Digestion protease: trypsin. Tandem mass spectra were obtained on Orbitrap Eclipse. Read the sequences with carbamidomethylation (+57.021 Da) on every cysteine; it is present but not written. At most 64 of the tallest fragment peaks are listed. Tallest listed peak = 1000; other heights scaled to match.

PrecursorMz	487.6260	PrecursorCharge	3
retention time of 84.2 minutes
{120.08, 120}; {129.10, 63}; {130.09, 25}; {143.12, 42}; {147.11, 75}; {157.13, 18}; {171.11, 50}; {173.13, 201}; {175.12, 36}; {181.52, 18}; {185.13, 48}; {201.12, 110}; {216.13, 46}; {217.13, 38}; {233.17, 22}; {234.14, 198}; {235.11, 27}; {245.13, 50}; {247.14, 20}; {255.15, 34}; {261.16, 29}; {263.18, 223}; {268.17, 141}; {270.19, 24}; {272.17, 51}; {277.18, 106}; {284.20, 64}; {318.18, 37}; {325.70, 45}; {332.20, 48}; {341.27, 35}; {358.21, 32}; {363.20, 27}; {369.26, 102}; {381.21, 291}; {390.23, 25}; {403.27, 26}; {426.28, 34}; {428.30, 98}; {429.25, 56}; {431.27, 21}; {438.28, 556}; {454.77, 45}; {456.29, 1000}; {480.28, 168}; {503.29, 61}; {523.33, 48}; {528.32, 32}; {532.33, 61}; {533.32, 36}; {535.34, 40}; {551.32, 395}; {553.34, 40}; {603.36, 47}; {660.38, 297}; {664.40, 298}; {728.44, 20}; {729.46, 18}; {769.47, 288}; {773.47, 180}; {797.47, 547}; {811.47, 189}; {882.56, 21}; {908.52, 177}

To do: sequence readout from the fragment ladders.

The neutral mass of the precursor (m/z 487.6260, 3+) is 1459.856 Da.

y series, read from the C-terminus, starting from water plus a proton (19.018):
y1 147.11: +128.09 = K
y2 234.14: +87.03 = S
y3 381.21: +147.07 = F
y4 480.28: +99.07 = V
y5 551.32: +71.04 = A
y6 664.40: +113.08 = L/I
y7 811.47: +147.07 = F
y8 908.52: +97.05 = P
From the final y ion to the whole peptide (MH+): 552.34 = an unassigned stretch

The b ladder begins at 1.007 (a proton) and is read from the N-terminus:
b2 270.19: +269.18 = perhaps L/I + R (order unknown)
b3 369.26: +99.07 = V
b4 456.29: +87.03 = S
b5 553.34: +97.05 = P
b7 797.47: +244.13 = perhaps F + P, or L/I + M (order unknown)

These singly charged ions give only part of the sequence: [269.18]VSPPFLAVFSK. L = Leu or Ile.

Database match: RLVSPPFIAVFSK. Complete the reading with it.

RL weighs 269.185, for the gap of 269.18.
Whole peptide: calculated 1459.855 Da, measured 1459.856.

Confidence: high, 99%
Fragment annotation: b4+ = 456.29, b4-H2O+ = 438.28, b7+ = 797.47, y5+ = 551.32, y6+ = 664.40, y3+ = 381.21, a7+ = 769.47, y2+ = 234.14, y7+ = 811.47, y8+ = 908.52, y4+ = 480.28, b5-H2O++ = 268.17, F immonium = 120.08, b5++ = 277.18, b3+ = 369.26, a4+ = 428.30, y1+ = 147.11, internal IAV = 284.20, y1-H2O+ = 129.10, y9++ = 503.29, internal PFIA = 429.25, internal AV = 171.11, internal PF = 245.13, internal FIA = 332.20, internal IA = 185.13, y2-H2O+ = 216.13, y8++ = 454.77, b6++ = 325.70, internal AV-CO = 143.12, b5+ = 553.34, b5-H2O+ = 535.34, internal PF-CO = 217.13, internal AVF = 318.18, a3+ = 341.27, internal PFI = 358.21, internal PFIAV = 528.32, internal FI = 261.16, internal FS = 235.11, y3-H2O+ = 363.20, y1-NH3+ = 130.09, b7-H2O++ = 390.23, b2+ = 270.19, internal FI-CO = 233.17, internal FIAV = 431.27, internal VF = 247.14, internal IA-CO = 157.13